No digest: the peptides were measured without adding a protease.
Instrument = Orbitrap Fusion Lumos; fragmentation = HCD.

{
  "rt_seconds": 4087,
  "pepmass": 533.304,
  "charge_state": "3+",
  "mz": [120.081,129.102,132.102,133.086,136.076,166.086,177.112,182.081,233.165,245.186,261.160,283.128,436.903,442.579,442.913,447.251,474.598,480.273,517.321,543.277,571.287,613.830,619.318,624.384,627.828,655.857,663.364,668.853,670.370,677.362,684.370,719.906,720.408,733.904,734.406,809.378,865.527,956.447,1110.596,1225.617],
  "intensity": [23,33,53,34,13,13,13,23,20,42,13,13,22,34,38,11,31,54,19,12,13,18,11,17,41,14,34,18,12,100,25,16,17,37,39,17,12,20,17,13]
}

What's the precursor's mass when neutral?
The value is 1596.890 Da, the product of (m/z − 1.00728) and 3.

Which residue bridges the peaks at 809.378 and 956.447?
The distance between the peaks is 147.069, which fits the residue mass of phenylalanine (F), 147.068.

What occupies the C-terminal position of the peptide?
Leucine or isoleucine, L/I.

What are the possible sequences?
KDLGEEHFKGLVLI
ID confidence: very high

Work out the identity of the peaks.
ion	m/z
immonium F	120.081
y1	132.102
y2	245.186
b5	543.277
b10++	571.287
b11-NH3++	619.318
b11++	627.828
b12-NH3++	668.853
b12++	677.362
b13++	733.904
b13++ 13C	734.406
b7	809.378
b8	956.447

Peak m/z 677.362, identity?
It is b12++ at m/z 677.362: the first 12 residues (KDLGEEHFKGLV), charge 2+.

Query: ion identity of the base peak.
The signal at m/z 677.362 corresponds to b12++, namely the first 12 residues (KDLGEEHFKGLV), charge 2+.

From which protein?
Albumin (ALB, P02769, Bos taurus), residues 36 to 49.

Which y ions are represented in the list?
y1 and y2.